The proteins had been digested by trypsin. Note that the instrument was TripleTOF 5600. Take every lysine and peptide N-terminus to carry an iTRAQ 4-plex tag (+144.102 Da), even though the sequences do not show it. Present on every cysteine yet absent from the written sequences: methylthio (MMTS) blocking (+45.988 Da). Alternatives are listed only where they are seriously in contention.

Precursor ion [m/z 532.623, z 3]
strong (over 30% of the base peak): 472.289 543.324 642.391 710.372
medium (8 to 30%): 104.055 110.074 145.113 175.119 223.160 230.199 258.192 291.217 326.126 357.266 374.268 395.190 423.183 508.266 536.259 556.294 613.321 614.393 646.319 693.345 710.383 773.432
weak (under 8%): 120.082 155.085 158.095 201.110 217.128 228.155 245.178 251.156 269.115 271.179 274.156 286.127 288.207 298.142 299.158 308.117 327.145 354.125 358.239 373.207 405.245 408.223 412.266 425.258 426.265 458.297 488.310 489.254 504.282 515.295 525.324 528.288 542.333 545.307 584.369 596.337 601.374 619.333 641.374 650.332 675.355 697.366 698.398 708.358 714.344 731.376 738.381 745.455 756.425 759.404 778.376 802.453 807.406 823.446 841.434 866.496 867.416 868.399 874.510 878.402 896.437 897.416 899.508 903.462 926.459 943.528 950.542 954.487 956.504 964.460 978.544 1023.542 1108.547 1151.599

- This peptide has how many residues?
  13 residues long.

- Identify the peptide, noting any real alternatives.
  LVDAVMIPGMHIR
Reliability: high, 99%
Alternatives: none close

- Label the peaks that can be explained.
  175.119 y1, 288.207 y2, 425.258 y3, 556.294 y4, 613.321 y5, 710.372 y6, 823.446 y7, 954.487 y8, 258.192 b1, 357.266 b2, 472.289 b3, 543.324 b4, 642.391 b5, 773.432 b6, 158.095 y1-NH3, 271.179 y2-NH3, 693.345 y6-NH3, 525.324 b4-H2O, 230.199 a1, 614.393 a5, 326.126 internal GMH, 536.259 internal PGMHI, 104.055 immonium M, 110.074 immonium H

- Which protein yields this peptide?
  Cobalamin biosynthesis protein CbiX (DN052_11865, A0A2W1K2S8), residues 85 to 97.

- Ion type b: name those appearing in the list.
  b1, b2, b3, b4, b5 and b6.

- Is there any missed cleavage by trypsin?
  None.

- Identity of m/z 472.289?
  Ion: b3. m/z: 472.289. Corresponds to the first 3 residues (LVD), charge 1+.